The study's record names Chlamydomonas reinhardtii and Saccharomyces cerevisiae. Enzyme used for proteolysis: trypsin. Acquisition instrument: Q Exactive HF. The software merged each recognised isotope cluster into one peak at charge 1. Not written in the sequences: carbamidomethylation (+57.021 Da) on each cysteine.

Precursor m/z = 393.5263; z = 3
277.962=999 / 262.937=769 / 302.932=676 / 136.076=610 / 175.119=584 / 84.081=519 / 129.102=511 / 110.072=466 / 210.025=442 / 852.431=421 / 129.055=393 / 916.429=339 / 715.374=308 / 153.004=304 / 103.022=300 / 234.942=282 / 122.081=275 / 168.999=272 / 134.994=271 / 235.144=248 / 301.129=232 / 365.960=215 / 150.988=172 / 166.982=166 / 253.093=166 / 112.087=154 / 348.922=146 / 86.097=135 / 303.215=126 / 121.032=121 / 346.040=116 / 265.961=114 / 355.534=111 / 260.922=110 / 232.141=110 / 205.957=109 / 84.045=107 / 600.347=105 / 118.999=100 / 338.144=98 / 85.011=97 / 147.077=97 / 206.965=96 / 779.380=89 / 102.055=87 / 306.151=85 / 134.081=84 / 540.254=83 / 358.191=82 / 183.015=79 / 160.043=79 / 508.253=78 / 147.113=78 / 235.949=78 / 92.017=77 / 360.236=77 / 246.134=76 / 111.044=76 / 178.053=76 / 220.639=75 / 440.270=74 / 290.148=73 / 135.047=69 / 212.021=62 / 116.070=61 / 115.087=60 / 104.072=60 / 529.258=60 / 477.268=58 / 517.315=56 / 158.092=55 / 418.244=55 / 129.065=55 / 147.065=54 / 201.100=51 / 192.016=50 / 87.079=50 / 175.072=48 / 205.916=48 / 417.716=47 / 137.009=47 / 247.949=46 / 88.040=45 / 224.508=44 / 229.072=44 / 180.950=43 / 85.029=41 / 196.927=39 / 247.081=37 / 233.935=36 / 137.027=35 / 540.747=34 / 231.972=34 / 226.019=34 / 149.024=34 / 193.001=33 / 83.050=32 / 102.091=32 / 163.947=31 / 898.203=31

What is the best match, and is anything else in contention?
VYHDM(ox)VKDR (almost certain)

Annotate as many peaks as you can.
K-17 immonium at 84.081, D immonium at 88.040, H immonium at 110.072, R-17 immonium at 112.087, Y immonium at 136.076, y1-17 at 158.092, y1 at 175.119, a2 at 235.144, y2 at 290.148, y7(3+) at 306.151, y3 at 418.244, y8-64(2+) at 508.253, y4 at 517.315, y8(2+) at 540.254, y5-64 at 600.347, y6-64 at 715.374, y6 at 779.380, y7 at 916.429